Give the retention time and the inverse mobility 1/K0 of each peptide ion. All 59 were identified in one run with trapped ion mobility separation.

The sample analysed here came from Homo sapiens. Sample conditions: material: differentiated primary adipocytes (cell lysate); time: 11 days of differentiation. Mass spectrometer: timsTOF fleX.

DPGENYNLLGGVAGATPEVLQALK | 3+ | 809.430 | 77.6 min | 1.059
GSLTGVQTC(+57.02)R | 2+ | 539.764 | 6.1 min | 0.842
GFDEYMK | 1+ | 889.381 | 20.9 min | 1.065
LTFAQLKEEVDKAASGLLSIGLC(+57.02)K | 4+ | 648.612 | 79.9 min | 0.915
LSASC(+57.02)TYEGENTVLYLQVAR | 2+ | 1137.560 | 48.6 min | 1.206
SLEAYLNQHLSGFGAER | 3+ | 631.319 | 50.9 min | 0.864
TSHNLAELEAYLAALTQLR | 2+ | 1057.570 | 79.6 min | 1.198
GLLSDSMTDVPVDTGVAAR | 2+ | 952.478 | 45.1 min | 1.116
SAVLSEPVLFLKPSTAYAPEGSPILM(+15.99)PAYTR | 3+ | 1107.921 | 65.4 min | 1.102
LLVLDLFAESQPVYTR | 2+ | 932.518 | 79.5 min | 1.152
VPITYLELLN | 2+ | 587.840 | 73.2 min | 0.859
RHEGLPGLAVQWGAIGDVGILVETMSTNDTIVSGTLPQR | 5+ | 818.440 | 79.9 min | 1.091
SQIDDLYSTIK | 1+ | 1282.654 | 36.7 min | 1.546
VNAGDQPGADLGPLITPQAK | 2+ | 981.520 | 38.8 min | 1.115
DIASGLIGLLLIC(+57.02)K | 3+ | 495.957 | 81.1 min | 0.822
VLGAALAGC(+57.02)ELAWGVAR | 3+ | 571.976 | 58.3 min | 0.845
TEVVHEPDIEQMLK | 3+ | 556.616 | 40.2 min | 0.794
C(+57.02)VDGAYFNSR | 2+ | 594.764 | 15.2 min | 0.892
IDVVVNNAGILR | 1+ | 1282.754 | 36.5 min | 1.541
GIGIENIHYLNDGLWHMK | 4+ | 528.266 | 52.9 min | 0.818
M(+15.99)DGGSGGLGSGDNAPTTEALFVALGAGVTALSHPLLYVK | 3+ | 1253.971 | 80.8 min | 1.380
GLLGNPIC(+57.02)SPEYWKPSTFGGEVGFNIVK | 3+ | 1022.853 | 71.0 min | 1.035
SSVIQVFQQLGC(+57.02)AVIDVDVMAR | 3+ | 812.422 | 81.0 min | 1.015
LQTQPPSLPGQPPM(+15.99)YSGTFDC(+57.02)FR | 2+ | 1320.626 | 48.2 min | 1.308
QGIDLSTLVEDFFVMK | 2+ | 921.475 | 81.3 min | 1.117
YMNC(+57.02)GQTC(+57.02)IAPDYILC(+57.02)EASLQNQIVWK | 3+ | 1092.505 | 75.1 min | 1.056
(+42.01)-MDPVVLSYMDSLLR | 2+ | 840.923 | 81.7 min | 1.097
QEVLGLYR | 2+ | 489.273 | 27.1 min | 0.816
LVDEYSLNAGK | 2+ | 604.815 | 19.0 min | 0.870
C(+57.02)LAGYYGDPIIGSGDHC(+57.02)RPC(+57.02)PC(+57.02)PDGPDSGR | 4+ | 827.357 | 30.1 min | 0.969
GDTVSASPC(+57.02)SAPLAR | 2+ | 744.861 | 11.6 min | 0.966
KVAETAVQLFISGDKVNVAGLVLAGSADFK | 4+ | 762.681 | 78.8 min | 1.019
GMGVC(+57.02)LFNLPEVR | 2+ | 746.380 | 62.9 min | 0.976
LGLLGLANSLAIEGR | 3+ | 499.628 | 70.9 min | 0.808
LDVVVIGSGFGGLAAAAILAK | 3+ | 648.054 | 80.0 min | 0.936
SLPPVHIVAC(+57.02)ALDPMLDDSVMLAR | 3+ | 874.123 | 78.7 min | 1.098
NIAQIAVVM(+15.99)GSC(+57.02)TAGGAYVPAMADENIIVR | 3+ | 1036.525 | 75.7 min | 1.069
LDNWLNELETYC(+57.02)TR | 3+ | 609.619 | 67.6 min | 0.843
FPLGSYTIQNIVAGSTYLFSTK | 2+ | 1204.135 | 80.3 min | 1.272
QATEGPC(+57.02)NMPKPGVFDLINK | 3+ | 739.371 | 44.1 min | 0.896
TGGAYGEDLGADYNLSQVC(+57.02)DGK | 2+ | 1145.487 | 37.3 min | 1.203
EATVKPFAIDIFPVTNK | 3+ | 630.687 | 57.2 min | 0.892
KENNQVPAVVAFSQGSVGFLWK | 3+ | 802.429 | 68.9 min | 0.914
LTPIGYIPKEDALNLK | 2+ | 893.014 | 43.8 min | 1.111
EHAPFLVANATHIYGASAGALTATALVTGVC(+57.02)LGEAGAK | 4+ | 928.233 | 76.7 min | 0.994
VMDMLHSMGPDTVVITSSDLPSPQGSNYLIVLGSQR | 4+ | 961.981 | 74.3 min | 1.069
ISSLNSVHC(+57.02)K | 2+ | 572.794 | 5.4 min | 0.893
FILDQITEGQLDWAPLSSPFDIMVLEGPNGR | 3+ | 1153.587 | 80.7 min | 1.078
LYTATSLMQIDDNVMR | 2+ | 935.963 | 54.7 min | 1.104
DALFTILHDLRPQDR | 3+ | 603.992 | 64.3 min | 0.856
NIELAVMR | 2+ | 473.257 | 32.0 min | 0.784
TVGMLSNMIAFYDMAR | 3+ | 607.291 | 79.5 min | 0.852
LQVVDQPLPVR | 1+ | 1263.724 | 30.2 min | 1.542
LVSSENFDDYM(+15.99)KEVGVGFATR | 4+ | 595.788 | 42.5 min | 0.837
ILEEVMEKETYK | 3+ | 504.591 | 24.9 min | 0.804
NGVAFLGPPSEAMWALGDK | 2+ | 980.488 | 69.3 min | 1.125
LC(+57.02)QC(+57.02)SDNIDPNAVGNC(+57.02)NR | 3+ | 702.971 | 12.8 min | 0.853
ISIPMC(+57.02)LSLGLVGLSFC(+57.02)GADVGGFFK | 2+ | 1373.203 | 80.9 min | 1.379
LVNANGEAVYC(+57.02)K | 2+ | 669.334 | 8.5 min | 0.933